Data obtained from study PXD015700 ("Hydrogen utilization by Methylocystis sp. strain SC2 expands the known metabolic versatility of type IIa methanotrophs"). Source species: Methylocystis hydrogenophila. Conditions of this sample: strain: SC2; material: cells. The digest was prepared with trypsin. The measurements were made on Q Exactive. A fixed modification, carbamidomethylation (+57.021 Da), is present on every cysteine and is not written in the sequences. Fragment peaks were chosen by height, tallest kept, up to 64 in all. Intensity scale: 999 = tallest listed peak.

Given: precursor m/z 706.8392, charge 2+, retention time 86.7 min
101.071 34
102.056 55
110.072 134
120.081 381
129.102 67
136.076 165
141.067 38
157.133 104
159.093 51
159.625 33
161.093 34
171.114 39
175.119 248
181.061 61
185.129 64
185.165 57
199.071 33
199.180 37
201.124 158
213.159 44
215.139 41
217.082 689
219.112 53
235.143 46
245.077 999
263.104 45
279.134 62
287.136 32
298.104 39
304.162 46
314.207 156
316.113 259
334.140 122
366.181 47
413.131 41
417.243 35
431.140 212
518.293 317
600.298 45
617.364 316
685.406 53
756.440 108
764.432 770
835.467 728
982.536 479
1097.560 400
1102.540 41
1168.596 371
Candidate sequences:
#1 DEADFAFVTLER 99%
PTMs: none | Precursor mass error: +1.3 ppm | Backbone bonds with an ion: 10 of 11 | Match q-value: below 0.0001 | Order not shown by the fragments: D1-E2
Annotation: imm(E) = 102.06, imm(F) = 120.08, y1 = 175.12, VT internal = 201.12, TL internal = 215.14, a2 = 217.08, FA internal = 219.11, b2 = 245.08, DF internal = 263.10, y2-NH3 = 287.14, b3-H2O = 298.10, y2 = 304.16, VTL internal = 314.21, b3 = 316.11, ADF internal = 334.14, FAF internal = 366.18, b4-H2O = 413.13, y3 = 417.24, b4 = 431.14, y4 = 518.29, y5 = 617.36, y6 = 764.43, y7 = 835.47, y8 = 982.54, y9 = 1097.56, y10 = 1168.60